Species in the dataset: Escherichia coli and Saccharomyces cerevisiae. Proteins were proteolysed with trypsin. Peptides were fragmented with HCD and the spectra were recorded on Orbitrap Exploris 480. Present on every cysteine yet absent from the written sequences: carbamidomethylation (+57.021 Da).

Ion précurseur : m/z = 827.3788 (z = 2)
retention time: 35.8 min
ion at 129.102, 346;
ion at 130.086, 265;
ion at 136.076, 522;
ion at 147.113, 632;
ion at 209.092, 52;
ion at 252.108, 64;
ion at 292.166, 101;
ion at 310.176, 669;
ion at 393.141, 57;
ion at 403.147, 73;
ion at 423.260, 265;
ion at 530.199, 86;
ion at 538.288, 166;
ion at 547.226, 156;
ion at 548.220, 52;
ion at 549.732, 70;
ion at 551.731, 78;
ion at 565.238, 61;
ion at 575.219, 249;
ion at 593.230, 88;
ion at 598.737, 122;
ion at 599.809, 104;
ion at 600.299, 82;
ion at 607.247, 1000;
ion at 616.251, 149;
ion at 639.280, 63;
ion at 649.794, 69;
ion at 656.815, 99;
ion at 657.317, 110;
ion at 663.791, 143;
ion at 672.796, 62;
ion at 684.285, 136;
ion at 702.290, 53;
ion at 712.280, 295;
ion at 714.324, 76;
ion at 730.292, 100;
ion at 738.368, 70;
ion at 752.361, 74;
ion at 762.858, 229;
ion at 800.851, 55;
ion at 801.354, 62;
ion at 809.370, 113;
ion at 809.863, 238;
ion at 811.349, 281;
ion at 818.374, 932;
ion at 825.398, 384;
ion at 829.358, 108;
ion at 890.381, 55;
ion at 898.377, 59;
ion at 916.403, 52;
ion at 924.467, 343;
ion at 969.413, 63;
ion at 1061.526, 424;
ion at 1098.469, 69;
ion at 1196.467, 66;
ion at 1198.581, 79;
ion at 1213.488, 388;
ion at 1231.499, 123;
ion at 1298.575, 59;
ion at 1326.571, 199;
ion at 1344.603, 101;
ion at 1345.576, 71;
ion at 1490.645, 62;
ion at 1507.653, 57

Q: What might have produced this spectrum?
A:
- EPDNHHVSAEDLYK - firm, 99%

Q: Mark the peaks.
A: {"b11-H2O^2": 607.247, "prec-H2O^2": 818.374, "y2": 310.176, "y1": 147.113, "immonium Y": 136.076, "y9": 1061.526, "b11-H2O": 1213.488, "y7": 825.398, "y1-H2O": 129.102, "y8": 924.467, "b6-H2O": 712.280, "b7-H2O": 811.349, "y1-NH3": 130.086, "y3": 423.260, "b5-H2O": 575.219, "y13^2": 762.858, "b12-H2O": 1326.571, "y4": 538.288, "b11^2": 616.251, "b12-H2O^2": 663.791, "b11": 1231.499, "y11^2 13C": 657.317, "b7": 829.358, "y2-H2O": 292.166, "b6": 730.292, "y11^2": 656.815, "b5": 593.230, "y10": 1198.581, "y12^2": 714.324, "SAED internal": 403.147, "b10-H2O^2": 549.732, "y6": 738.368, "b10-H2O": 1098.469, "NH internal": 252.108, "b9-H2O": 969.413, "b12^2": 672.796, "a5": 565.238, "b8-H2O": 898.377, "b13": 1507.653, "b2-H2O": 209.092}

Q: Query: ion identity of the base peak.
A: m/z 607.247 is labelled b11-H2O^2, which refers to the first 11 residues (EPDNHHVSAED), charge 2+ after loss of water.

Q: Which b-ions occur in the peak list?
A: b5, b6, b7, b11, b12 and b13.